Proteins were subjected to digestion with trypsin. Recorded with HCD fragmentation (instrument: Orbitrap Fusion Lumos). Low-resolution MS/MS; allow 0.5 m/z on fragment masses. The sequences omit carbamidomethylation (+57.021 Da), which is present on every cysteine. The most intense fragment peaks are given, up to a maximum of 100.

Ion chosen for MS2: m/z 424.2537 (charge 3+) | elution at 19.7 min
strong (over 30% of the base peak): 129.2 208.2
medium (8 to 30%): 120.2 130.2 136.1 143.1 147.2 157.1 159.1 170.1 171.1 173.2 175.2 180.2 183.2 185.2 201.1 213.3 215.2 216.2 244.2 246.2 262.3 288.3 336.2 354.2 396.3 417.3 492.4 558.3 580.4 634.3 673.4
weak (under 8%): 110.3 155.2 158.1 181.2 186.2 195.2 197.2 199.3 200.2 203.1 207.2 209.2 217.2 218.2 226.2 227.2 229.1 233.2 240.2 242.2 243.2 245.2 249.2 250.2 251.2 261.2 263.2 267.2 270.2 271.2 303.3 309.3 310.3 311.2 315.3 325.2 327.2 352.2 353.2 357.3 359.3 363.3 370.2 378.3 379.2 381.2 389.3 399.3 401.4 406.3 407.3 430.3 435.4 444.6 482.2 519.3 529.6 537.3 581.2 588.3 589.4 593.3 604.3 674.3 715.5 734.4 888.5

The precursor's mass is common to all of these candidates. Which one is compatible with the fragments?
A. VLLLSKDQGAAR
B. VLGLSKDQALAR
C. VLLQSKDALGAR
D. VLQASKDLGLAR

Chosen: B (VLGLSKDQALAR). b and y ions matched in the spectrum: 7 for A, 15 for B, 7 for C and 8 for D.

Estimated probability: 0.99
What each peak is:
y1-H2O+ 157.1
y1+ 175.2
y3++ 180.2
a2+ 185.2
b2+ 213.3
a3+ 242.2
y2+ 246.2
b3+ 270.2
y3+ 359.3
y4+ 430.3
y5+ 558.3
b6-H2O+ 580.4
y6+ 673.4
y6+ iso1 674.3
y8+ 888.5